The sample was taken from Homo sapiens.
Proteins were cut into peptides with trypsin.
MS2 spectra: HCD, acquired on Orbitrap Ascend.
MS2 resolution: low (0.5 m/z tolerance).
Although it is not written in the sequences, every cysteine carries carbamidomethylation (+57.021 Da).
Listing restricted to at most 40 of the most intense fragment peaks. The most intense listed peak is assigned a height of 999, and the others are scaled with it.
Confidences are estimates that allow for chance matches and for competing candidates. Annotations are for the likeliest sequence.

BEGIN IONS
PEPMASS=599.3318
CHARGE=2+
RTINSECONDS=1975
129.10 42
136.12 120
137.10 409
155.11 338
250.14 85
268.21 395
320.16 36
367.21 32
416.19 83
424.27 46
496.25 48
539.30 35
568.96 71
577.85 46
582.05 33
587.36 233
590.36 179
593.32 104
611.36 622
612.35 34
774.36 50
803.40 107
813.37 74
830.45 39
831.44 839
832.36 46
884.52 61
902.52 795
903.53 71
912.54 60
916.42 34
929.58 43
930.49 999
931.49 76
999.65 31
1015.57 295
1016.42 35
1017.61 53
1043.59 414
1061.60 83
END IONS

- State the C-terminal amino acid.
  Lysine [K].

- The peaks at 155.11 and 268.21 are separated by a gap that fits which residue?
  For a gap of 113.10, the match is leucine or isoleucine (L/I), with residue mass 113.08.

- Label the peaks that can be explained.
  immonium Y	136.12
y(1)-H2O	137.10
y(1)	155.11
y(2)-H2O	250.14
y(2)	268.21
y(7) 2+ or b(7) 2+	416.19
y(4)	424.27
b(4)	496.25
y(5)	587.36
parent-H2O 2+	590.36
b(5)-H2O	593.32
b(5)	611.36
b(5) isotope	612.35
b(6)	774.36
a(7)	803.40
y(7)	831.44
y(7) isotope	832.36
b(8)-H2O	912.54
b(8)	930.49
b(8) isotope	931.49
a(9)	1015.57
b(9)	1043.59

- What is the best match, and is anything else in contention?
  R[Label:13C(6)15N(4)]LSEDYGVLK[Label:13C(6)15N(2)]
Confidence in the match: high

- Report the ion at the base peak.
  Peak at m/z 930.49, assigned b(8): the first 8 residues (RLSEDYGV), charge 1+.